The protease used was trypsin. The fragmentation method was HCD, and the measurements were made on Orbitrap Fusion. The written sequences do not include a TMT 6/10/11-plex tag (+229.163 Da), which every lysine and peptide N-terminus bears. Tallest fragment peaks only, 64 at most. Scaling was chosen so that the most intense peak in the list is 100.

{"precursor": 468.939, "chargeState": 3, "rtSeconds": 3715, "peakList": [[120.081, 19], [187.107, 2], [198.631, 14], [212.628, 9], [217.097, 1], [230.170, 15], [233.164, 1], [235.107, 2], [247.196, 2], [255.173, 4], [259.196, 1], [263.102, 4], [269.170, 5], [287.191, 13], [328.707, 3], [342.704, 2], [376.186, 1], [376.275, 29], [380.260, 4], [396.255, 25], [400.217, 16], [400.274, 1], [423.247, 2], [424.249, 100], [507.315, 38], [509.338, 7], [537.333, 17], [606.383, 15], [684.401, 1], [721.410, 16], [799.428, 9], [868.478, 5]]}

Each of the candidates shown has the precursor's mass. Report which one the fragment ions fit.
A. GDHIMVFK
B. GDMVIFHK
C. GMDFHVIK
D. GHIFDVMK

D.

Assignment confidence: high
Marked peaks: 376.275 = y1, 507.315 = y2, 606.383 = y3, 721.410 = y4, 868.478 = y5, 287.191 = b1, 424.249 = b2, 212.628 = b2++, 537.333 = b3, 269.170 = b3++, 684.401 = b4, 342.704 = b4++, 799.428 = b5, 400.217 = b5++, 259.196 = a1, 396.255 = a2, 509.338 = a3, 235.107 = internal-FD-CO, 263.102 = internal-FD, 376.186 = internal-IFD, 120.081 = imm(F), 230.170 = whole tag